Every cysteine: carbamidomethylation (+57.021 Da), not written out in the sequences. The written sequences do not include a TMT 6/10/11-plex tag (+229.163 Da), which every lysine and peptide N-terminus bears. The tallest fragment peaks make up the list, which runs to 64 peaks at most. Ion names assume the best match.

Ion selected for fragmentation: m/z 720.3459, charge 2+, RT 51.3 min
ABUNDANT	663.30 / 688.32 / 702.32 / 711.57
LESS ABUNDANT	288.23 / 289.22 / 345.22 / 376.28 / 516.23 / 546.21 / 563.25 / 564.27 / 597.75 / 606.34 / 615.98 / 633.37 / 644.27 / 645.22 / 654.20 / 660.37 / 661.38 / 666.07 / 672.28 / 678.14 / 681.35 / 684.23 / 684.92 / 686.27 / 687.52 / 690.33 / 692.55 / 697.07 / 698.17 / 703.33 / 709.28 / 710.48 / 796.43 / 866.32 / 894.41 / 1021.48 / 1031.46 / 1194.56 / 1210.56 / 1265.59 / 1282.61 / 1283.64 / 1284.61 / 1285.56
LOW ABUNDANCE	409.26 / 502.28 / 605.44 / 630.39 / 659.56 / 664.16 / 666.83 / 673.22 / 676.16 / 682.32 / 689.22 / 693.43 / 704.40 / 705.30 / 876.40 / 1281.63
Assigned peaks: y(3) +YAR (409.26) | y(4) +H (546.21) | y(5) +Y (709.28) | y(6) +S (796.43) | b(4) (644.27) | b(6) +SY (894.41) | b(7) +H (1031.46) | b(7)++ (516.23) | b(8) +Y (1194.56) | b(8)++ (597.75) | b(9) +A (1265.59) | b(9)++ (633.37) | y(8)-H2O (1021.48) | b(6)-H2O (876.40) | parent-H2O++ (711.57) | b(4) M+1 (645.22)
Candidate sequences:
1. GNNESYHYAR: 0.99
Mods: only the fixed ones
Molecular formula: C59[13C]4H91N18[15N]O20
Intensity explained: 29%
Bonds covered: 6 of 9
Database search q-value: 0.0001
Stretches of unproven order: G1-E4

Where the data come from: The sample derives from Rattus norvegicus. The sample: strain: Han Wistar (RjHan:WI); time: 12 weeks on diet; diet: CDAA and CSAA animals mixed in one TMT plex. Digestion: trypsin. Fragmentation was carried out by CID, with Orbitrap Fusion Lumos as the instrument. Fragment tolerance: 0.5 m/z.